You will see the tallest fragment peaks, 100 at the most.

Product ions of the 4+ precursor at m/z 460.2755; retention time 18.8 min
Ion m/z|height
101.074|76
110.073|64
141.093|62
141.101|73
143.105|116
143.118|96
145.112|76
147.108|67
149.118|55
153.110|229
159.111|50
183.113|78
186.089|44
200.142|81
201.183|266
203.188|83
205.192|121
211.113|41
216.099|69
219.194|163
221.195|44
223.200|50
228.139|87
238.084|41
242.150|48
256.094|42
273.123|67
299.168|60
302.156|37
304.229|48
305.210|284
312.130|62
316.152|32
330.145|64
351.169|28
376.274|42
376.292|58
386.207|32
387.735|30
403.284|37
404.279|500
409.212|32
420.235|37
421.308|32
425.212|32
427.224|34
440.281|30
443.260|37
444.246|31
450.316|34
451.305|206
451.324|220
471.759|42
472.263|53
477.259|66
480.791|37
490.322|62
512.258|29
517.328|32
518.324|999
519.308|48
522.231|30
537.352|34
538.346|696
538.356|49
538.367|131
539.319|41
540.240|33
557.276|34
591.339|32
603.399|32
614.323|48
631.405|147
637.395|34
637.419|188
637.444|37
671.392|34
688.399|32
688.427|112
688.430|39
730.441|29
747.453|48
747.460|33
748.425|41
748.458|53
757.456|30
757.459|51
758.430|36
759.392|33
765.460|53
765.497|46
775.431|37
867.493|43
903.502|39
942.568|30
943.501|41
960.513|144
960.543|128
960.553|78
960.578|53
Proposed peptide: (+304.21)-VNLGSQGLQVSK(+304.21)
Certainty: 0.99
Modified residues: an iTRAQ 8-plex tag on the N-terminus and an iTRAQ 8-plex tag on K12
Chemical formula: C66[13C]14H140N22[15N]2O24
Calculated mass: 1837.0883 Da
Matched intensity: 42%
Organism: Arachis hypogaea
Residues the ladder does not order: S5-Q6, L8-Q9
Annotation:
| m/z | ion |
|---|---|
| 518.32 | b2 |
| 538.35 | y2 |
| 404.28 | b1 |
| 305.21 | cleaved tag |
| 451.32 | y1 |
| 637.42 | y3 |
| 631.41 | b3 |
| 960.54 | b7 |
| 490.32 | a2 |
| 376.29 | a1 |
| 748.46 | y4-NH3 |
| 943.50 | b7-NH3 |
| 688.43 | b4 |
| 903.50 | b6 |
| 758.43 | b5-NH3 |
| 671.39 | b4-NH3 |
| 747.46 | y4-H2O |
| 386.21 | int LGSQ |
| 757.46 | b5-H2O |

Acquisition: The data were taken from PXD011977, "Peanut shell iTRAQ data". Organism: Arachis hypogaea. The sample: run type: fraction series; material: shell; extract: high-pH reversed-phase peptide fraction; itraq channels: mixed treatment conditions. Protein digestion was performed with trypsin. Data were collected on TripleTOF 5600.